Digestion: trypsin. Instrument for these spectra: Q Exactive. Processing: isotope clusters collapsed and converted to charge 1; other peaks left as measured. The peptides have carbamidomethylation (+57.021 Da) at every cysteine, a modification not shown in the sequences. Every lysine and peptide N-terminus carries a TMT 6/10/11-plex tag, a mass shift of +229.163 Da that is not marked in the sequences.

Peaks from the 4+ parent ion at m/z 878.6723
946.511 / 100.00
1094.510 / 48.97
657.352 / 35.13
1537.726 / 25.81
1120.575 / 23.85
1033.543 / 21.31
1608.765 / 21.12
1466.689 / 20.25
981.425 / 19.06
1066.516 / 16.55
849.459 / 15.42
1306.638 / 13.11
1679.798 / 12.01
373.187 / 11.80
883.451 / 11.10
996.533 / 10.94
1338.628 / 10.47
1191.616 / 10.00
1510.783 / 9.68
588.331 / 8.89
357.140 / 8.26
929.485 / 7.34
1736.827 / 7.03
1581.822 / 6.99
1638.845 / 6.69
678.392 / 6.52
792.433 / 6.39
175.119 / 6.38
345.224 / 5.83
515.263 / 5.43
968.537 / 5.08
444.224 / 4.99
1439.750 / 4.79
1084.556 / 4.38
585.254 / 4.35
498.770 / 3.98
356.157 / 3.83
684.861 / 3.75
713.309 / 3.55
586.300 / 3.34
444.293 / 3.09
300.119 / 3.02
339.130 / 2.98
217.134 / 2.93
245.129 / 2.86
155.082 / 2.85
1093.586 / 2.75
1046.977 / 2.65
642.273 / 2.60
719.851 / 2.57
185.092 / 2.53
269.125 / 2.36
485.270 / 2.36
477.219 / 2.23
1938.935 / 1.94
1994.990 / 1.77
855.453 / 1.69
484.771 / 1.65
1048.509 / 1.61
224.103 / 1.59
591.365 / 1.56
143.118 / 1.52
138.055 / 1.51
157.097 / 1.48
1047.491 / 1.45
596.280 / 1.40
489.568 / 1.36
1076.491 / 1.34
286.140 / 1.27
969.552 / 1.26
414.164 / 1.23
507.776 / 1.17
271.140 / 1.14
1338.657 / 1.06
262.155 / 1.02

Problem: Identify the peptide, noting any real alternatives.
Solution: RSDS(ph)PEIPFQAAAGPSDGLDASSPGNSFVGLR
Match confidence: 0.99

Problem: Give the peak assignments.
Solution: int(GP) 155.082; int(VG) 157.097; y1+ 175.119; int(PS) 185.092; int(PF-CO) 217.134; int(PF) 245.129; int(PGN) 269.125; int(QAA) 271.140; int(DGL) 286.140; int(PSD) 300.119; y3+ 345.224; int(SPGN) 356.157; int(GPSD) 357.140; int(PFQ) 373.187; int(PFQA) 444.224; y4+ 444.293; b7-H3PO4++ 498.770; int(PFQAA) 515.263; int(PSDGLD) 585.254; int(PFQAAA) 586.300; b3+ 588.331; y5+ 591.365; b8++ 596.280; b4-H3PO4+ 657.352; y6+ 678.392; b10-H3PO4++ 684.861; y7+ 792.433; y8+ 849.459; b6-H3PO4+ 883.451; y9-NH3+ 929.485; y9+ 946.511; b6+ 981.425; b7-H3PO4+ 996.533; y10+ 1033.543; b18++ 1046.977; a7+ 1066.516; b7-H2O+ 1076.491; b8-H3PO4+ 1093.586; b7+ 1094.510; y11+ 1120.575; y12+ 1191.616; y13+ 1306.638; b9+ 1338.628; b11-H3PO4+ 1439.750; b10+ 1466.689; b12-H3PO4+ 1510.783; b11+ 1537.726; b13-H3PO4+ 1581.822; b12+ 1608.765; b14-H3PO4+ 1638.845; b13+ 1679.798; b14+ 1736.827; b18-H3PO4+ 1994.990

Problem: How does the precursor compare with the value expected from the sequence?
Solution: Error -0.5 ppm vs. calculated m/z 878.6728.

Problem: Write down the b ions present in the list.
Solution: b3, b6, b7, b8, b9, b10, b11, b12, b13, b14 and b18.